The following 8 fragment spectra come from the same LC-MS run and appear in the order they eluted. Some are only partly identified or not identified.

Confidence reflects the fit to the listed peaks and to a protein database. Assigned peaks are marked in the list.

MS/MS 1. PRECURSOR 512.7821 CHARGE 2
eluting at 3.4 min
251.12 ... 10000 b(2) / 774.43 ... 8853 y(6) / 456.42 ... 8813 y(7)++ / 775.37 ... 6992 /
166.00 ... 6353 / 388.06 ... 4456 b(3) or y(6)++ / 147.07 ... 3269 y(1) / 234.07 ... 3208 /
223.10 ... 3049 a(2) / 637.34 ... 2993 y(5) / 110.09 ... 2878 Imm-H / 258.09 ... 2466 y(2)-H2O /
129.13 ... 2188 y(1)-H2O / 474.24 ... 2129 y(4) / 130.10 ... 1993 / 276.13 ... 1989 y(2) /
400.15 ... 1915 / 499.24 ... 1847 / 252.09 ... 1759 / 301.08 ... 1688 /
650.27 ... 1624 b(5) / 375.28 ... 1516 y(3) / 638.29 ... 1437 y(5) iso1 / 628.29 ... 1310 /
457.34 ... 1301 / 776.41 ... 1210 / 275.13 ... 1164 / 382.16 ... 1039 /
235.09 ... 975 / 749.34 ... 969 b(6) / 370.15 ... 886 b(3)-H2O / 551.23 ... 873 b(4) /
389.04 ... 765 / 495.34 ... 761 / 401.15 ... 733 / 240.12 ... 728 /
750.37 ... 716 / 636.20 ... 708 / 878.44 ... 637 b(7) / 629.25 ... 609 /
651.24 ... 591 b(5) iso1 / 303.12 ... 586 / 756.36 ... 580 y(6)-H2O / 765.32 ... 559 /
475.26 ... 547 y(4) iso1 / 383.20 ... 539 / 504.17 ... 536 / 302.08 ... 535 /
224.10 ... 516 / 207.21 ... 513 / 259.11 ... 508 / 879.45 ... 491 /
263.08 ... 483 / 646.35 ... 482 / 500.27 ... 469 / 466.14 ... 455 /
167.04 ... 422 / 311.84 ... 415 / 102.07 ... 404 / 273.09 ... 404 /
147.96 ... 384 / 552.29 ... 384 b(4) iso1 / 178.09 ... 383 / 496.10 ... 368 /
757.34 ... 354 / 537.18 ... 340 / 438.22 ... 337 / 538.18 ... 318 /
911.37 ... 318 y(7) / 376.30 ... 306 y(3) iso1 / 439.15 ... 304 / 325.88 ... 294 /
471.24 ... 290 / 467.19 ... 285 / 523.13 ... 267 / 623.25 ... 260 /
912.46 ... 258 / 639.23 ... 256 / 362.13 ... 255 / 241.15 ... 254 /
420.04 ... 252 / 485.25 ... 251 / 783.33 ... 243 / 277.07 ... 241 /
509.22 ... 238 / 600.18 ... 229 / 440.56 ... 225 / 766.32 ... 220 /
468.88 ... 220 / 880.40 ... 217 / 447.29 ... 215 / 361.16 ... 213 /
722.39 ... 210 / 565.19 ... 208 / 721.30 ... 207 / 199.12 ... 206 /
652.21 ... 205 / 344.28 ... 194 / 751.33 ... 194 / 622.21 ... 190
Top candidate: IHHYVVEK
ID confidence: 0.99
Formula: C48H73N13O12
Bond coverage: 7 of 7
Taxon: Homo sapiens

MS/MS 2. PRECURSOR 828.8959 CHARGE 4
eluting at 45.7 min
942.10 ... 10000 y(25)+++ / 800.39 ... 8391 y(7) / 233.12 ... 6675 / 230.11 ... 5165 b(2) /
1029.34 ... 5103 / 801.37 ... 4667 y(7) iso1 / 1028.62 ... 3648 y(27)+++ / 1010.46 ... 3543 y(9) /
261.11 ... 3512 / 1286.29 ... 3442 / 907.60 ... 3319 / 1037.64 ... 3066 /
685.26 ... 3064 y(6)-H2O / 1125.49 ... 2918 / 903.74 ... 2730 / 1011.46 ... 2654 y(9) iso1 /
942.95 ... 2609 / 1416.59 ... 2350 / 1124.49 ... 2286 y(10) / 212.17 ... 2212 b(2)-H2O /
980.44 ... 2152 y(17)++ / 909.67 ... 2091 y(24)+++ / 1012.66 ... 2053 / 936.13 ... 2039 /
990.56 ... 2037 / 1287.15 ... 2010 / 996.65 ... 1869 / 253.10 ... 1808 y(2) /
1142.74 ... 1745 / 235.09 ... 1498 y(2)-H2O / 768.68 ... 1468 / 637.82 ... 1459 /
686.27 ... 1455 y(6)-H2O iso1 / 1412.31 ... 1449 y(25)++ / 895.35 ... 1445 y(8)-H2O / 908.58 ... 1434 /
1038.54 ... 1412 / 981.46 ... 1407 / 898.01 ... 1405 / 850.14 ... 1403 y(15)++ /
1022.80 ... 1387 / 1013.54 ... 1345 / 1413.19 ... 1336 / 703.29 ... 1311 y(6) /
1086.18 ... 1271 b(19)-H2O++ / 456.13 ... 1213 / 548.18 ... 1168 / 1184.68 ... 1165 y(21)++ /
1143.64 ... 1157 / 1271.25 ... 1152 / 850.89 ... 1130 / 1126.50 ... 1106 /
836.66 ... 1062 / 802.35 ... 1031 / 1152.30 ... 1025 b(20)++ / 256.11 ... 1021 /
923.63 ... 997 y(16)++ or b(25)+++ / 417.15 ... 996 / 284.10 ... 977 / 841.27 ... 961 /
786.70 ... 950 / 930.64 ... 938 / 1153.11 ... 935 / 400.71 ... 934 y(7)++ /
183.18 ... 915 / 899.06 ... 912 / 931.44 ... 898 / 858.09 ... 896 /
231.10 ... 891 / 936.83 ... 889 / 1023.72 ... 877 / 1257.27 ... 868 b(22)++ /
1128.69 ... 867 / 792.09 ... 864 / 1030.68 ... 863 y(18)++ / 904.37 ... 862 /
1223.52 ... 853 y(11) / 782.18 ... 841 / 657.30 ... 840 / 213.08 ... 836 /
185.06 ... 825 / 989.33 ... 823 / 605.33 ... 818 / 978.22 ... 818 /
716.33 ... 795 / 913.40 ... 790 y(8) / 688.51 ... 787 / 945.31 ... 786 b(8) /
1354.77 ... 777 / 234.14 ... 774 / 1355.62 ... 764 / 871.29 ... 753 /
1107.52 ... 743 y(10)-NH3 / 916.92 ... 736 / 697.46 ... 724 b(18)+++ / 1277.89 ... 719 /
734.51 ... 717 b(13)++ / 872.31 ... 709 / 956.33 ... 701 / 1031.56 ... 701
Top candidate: TKPYPWGDGNHTLFHNSHVNPLPTGYEHP
ID confidence: 0.99
Formula: C152H210N42O43
Bond coverage: 15 of 28
Taxon: Homo sapiens

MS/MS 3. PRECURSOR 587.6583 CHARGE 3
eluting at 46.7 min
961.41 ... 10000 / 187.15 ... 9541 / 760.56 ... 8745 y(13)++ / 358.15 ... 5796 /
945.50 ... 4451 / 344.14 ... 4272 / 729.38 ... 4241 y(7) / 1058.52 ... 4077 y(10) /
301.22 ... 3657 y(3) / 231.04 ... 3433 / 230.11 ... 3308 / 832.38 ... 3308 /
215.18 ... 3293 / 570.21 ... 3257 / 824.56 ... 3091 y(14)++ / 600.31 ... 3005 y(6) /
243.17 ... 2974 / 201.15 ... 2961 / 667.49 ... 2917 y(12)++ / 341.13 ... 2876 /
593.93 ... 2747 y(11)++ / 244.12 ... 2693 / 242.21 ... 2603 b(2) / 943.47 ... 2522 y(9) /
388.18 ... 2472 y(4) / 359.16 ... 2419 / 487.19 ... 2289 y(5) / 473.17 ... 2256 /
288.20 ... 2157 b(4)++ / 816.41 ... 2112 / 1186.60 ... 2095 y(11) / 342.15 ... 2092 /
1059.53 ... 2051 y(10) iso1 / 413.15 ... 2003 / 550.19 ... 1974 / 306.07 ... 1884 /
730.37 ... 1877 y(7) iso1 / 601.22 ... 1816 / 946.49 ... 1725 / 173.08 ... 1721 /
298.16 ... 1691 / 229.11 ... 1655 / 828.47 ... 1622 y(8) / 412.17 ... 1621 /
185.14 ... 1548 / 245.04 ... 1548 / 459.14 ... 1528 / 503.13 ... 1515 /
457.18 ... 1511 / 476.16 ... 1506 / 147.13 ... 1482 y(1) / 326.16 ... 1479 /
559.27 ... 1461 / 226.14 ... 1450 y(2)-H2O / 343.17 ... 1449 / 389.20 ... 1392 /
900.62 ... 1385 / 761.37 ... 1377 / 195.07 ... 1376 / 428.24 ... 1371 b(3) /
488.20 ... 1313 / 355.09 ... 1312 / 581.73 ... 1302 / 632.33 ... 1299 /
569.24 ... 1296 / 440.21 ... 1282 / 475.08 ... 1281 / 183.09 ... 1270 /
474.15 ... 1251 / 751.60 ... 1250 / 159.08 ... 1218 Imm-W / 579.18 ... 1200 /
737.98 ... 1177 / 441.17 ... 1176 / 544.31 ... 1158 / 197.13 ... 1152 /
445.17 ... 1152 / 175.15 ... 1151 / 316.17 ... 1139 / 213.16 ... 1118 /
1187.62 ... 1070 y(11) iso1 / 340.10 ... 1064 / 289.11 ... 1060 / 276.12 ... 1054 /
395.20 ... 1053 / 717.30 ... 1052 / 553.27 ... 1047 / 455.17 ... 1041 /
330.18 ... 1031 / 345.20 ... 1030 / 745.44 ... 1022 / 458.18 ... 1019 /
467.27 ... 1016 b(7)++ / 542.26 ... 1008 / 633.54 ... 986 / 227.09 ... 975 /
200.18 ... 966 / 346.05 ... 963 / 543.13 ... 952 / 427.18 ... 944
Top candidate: IKWFKDDVELVSGPK
ID confidence: 0.99
Formula: C83H129N19O23
Bond coverage: 13 of 14
Taxon: Homo sapiens

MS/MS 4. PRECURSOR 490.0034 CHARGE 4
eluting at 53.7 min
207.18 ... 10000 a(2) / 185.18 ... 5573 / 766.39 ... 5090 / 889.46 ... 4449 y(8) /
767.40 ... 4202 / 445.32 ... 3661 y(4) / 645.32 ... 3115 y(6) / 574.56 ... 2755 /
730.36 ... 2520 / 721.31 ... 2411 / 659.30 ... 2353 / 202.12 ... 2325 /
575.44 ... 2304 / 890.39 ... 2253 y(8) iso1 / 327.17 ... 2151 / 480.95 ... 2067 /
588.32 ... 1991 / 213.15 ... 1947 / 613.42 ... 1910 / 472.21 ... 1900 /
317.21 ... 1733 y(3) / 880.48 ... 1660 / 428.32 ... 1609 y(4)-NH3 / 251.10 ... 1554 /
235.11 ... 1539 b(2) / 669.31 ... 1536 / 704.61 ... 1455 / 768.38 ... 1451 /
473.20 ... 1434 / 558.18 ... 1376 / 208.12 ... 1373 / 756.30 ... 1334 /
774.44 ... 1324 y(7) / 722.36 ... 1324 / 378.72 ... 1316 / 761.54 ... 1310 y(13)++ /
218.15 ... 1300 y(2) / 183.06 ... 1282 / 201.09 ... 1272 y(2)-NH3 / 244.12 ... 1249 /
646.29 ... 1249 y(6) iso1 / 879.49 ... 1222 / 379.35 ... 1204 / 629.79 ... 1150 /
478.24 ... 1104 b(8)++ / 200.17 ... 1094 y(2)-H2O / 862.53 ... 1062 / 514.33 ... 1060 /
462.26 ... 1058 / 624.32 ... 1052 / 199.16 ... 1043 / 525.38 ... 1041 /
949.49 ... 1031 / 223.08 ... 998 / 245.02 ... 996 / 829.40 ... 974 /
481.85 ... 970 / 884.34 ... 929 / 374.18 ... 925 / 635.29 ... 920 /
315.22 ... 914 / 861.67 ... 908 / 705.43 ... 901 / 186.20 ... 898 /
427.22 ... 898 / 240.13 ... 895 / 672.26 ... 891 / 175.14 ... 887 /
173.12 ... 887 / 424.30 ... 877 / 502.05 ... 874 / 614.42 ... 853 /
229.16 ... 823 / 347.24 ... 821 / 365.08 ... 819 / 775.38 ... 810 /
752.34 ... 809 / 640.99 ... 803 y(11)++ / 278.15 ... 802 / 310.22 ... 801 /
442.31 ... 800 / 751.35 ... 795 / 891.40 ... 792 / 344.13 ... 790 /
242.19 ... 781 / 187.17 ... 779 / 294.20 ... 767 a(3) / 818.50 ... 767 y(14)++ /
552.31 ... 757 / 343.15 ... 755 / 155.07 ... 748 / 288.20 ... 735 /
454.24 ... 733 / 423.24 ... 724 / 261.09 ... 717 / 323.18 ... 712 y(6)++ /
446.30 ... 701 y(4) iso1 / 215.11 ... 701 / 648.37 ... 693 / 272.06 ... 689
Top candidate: AYSNIKDYIDEAEKVAK
ID confidence: 0.99
Formula: C87H137N21O30
Bond coverage: 11 of 16
Taxon: Homo sapiens

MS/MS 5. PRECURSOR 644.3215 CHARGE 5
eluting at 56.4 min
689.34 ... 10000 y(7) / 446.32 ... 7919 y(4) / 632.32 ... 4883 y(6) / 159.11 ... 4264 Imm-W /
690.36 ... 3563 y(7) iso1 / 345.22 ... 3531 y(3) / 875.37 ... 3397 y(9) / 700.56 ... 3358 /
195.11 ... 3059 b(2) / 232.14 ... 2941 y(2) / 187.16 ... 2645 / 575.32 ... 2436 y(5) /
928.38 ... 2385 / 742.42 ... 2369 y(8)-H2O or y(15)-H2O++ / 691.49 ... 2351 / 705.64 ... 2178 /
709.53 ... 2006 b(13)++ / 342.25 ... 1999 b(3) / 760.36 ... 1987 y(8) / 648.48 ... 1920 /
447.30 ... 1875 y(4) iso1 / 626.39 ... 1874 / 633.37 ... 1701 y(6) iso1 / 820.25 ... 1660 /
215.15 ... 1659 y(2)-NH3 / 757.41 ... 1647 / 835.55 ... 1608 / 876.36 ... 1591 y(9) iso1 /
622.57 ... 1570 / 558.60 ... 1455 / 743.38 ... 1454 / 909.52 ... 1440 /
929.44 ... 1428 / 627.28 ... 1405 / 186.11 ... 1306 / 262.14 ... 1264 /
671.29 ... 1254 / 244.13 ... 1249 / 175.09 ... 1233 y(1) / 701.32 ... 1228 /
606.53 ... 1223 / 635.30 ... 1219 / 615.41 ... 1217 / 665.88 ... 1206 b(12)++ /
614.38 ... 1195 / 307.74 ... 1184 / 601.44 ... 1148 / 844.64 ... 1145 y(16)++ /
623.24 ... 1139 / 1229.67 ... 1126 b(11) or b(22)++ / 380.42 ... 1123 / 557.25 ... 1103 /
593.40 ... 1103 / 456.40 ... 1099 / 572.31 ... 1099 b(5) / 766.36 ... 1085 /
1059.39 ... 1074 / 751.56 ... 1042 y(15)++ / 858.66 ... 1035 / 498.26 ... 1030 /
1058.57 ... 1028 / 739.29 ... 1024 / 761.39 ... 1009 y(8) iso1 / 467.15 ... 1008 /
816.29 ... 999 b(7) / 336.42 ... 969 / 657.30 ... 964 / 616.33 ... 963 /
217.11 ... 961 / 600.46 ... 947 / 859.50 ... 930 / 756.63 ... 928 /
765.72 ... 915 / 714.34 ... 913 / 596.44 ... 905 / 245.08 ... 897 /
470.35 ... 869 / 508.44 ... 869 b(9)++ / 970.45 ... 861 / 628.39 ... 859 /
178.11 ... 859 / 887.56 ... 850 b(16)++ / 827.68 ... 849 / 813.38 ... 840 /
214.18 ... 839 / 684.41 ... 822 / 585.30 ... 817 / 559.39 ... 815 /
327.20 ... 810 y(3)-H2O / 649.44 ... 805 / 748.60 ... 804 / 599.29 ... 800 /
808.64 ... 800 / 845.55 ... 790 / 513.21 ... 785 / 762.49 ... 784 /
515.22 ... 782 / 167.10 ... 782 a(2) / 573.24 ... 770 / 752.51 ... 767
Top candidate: GHFTEEDKATITSLWGKVNVEDAGGETLGR
ID confidence: 0.99
Formula: C139H217N39O49
Bond coverage: 19 of 29

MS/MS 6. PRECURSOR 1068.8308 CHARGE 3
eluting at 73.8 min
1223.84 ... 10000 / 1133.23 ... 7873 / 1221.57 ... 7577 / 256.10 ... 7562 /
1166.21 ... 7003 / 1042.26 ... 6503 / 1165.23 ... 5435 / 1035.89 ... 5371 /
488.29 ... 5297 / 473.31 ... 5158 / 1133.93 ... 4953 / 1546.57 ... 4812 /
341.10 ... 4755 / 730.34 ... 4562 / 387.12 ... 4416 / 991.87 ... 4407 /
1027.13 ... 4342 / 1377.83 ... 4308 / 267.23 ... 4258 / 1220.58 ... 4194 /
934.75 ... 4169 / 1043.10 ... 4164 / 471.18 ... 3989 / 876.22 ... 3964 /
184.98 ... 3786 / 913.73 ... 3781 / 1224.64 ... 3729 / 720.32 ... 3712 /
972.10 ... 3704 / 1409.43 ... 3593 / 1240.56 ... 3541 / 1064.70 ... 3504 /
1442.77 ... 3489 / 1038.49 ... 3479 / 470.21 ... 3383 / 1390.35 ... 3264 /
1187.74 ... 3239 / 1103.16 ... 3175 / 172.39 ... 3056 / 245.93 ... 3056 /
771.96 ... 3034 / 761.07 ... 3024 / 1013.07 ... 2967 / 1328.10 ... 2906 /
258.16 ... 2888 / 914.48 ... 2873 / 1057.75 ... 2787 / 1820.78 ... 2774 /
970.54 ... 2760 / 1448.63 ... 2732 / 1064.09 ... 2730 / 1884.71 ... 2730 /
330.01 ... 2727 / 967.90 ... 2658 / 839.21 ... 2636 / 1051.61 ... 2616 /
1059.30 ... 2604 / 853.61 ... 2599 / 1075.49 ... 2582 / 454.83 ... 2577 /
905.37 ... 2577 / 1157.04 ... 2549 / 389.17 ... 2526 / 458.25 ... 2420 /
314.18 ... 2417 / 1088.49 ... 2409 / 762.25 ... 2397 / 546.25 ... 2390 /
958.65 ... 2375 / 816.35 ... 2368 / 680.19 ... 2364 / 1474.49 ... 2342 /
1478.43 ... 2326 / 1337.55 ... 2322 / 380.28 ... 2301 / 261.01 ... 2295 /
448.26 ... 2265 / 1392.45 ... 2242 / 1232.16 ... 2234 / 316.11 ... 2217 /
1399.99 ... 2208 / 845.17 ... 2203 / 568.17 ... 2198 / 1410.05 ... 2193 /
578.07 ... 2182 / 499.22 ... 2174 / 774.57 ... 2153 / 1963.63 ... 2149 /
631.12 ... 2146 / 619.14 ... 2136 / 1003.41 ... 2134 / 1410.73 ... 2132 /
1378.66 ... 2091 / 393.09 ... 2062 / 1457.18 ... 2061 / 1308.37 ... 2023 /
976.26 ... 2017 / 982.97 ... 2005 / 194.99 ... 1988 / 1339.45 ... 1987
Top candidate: unknown

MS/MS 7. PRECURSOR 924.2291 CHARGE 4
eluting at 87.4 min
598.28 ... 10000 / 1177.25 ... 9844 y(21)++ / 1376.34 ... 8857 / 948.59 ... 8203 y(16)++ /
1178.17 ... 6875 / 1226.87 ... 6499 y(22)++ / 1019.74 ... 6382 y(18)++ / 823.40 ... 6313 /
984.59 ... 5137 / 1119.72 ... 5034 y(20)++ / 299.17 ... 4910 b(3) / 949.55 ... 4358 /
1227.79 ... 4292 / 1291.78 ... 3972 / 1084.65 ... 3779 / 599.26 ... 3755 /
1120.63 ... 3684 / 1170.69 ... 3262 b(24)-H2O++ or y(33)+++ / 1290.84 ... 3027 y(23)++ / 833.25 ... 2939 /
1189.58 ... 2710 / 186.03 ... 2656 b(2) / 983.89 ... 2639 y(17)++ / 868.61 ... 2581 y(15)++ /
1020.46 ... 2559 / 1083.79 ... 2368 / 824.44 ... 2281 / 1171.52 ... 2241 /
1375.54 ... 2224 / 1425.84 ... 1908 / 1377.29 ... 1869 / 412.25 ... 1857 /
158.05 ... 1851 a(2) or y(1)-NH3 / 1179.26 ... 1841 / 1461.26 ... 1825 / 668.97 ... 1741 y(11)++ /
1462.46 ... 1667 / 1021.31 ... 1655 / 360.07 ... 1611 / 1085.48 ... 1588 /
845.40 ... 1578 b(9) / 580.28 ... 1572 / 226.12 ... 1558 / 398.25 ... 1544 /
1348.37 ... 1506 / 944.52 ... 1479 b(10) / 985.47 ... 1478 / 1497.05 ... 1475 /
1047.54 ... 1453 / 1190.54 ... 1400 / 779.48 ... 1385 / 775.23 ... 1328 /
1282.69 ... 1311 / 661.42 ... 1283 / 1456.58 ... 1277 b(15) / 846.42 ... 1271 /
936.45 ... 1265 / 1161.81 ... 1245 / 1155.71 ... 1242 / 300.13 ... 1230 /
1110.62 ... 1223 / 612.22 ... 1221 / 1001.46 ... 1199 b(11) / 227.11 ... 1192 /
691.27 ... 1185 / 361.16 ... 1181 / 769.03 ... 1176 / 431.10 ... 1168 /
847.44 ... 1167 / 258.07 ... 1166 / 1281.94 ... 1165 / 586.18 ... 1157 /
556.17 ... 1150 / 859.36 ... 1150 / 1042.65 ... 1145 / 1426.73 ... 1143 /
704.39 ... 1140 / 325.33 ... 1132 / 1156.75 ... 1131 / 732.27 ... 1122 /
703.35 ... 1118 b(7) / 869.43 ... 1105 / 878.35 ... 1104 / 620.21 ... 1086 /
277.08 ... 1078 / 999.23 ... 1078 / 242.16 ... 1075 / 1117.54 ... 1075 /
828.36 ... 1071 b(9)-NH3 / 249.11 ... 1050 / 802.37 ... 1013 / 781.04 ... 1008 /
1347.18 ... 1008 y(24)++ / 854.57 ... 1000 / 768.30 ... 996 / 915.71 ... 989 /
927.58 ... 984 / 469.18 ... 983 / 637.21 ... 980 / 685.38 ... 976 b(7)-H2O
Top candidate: NAIGEAFAAVGLQVDAEAAC(+57.02)AEQAPHFLLRPTSIR
ID confidence: 0.99
Formula: C162H257N47O50S
Bond coverage: 15 of 34
Taxon: Homo sapiens

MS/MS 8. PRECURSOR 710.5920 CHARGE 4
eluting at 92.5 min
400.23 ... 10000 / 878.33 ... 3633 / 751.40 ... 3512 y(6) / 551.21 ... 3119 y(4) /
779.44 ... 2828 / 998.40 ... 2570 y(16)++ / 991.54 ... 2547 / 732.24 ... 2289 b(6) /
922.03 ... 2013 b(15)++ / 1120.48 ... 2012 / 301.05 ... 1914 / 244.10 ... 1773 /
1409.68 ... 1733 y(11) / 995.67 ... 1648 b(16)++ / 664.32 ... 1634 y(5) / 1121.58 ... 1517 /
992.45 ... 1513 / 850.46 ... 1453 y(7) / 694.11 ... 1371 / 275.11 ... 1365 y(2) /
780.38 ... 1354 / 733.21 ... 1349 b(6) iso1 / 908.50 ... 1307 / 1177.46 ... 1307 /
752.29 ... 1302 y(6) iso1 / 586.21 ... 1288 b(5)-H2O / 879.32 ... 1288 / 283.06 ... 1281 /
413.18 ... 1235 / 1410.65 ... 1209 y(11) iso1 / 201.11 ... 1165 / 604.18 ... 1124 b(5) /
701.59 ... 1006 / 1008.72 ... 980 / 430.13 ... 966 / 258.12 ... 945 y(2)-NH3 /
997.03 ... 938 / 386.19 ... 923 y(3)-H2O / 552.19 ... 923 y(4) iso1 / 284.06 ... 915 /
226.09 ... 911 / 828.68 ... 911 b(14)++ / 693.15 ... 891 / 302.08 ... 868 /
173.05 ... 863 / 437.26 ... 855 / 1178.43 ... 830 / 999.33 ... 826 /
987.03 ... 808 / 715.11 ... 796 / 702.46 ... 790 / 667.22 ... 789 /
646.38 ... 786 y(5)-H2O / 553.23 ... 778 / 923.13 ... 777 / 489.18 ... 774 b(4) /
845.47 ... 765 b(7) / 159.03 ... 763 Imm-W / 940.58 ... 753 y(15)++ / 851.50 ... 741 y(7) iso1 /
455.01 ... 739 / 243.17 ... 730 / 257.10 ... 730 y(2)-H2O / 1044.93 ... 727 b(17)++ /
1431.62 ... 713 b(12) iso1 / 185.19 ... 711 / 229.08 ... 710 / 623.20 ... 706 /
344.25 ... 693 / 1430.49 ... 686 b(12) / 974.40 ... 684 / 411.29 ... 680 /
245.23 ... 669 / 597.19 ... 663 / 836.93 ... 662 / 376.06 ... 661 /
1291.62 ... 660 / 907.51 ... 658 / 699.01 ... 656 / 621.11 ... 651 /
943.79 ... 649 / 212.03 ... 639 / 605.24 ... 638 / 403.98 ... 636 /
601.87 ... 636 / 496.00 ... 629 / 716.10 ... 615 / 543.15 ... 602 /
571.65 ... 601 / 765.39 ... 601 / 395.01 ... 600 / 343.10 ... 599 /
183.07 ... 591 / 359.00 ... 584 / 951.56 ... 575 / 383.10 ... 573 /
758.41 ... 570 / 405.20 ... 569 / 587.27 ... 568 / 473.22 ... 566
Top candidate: KC(+57.02)SLDQLDDAFHPEWFVSLFEQK
ID confidence: 0.99
Formula: C130H187N31O39S
Bond coverage: 13 of 22
Taxon: Homo sapiens

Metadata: The sample analysed here came from Homo sapiens. Conditions of this sample: material: skeletal muscle biopsy; clinical group: healthy (no neuromuscular disorder); extract: whole tissue protein lysate, tryptic digest. The protease here was trypsin. Spectra from Orbitrap Fusion Lumos, fragmentation method HCD. Low-resolution MS/MS; allow 0.5 m/z on fragment masses.